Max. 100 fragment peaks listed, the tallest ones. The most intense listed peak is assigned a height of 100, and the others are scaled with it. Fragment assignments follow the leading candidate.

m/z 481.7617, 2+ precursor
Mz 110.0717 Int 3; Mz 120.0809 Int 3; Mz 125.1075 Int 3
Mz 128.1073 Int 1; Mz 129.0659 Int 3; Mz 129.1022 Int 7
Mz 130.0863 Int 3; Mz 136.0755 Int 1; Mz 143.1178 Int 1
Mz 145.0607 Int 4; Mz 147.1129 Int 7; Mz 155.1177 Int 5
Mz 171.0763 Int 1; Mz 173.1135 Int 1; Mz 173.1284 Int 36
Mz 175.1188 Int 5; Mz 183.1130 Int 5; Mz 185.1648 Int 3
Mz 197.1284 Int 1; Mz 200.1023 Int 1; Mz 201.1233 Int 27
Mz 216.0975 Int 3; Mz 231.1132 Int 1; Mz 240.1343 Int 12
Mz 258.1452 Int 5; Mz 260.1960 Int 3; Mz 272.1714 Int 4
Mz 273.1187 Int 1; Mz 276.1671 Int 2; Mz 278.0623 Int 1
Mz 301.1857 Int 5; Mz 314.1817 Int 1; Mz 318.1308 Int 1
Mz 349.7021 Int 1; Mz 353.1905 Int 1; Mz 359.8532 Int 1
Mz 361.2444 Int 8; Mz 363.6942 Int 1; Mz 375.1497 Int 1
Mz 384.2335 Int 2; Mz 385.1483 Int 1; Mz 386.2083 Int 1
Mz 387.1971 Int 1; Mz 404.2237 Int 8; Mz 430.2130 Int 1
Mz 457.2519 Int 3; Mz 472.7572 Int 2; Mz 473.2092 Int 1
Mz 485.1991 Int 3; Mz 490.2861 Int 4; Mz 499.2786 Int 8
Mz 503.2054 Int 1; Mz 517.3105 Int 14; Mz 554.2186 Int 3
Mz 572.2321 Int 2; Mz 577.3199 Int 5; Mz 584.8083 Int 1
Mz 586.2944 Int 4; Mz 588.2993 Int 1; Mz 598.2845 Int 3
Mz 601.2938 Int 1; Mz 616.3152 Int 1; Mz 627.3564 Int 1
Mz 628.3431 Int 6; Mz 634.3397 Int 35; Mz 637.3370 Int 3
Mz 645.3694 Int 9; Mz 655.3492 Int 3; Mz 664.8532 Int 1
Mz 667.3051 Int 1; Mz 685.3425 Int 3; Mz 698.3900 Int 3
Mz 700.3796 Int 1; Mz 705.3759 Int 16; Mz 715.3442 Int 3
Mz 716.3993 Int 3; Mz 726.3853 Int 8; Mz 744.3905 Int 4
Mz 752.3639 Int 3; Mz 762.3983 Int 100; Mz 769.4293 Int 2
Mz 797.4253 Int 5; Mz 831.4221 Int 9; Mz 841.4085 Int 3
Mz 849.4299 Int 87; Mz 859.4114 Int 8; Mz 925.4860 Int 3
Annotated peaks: 147.1129 [y1] | 260.1960 [y2] | 361.2444 [y3] | 490.2861 [y4] | 577.3199 [y5] | 634.3397 [y6] | 705.3759 [y7] | 353.1905 [y7 2+] | 762.3983 [y8] | 849.4299 [y9] | 201.1233 [b2] | 258.1452 [b3] | 129.1022 [y1-H2O] | 130.0863 [y1-NH3] | 744.3905 [y8-H2O] | 831.4221 [y9-H2O] | 183.1130 [b2-H2O] | 240.1343 [b3-H2O] | 173.1284 [a2] | 472.7572 [parent-H2O 2+] | 129.0659 [internal GA] | 145.0607 [internal SG] | 216.0975 [internal SGA] | 273.1187 [internal SGAG] | 318.1308 [internal SET] | 375.1497 [internal GSET]
Possible sequences: {"LSGAGSETLK": "99%"}
Modified residues: none | Molecular formula: C40H71N11O16 | Error: +0.9 ppm | Protein: Iron-sulfur cluster transfer protein NUBPL (NUBPL, Q8TB37) | Residues: 37-46 | Taxon: Homo sapiens | Precursor neutral mass: 961.509 Da | Residues the ladder does not order: none

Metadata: The sample material stems from Homo sapiens. Fragmentation mode: HCD.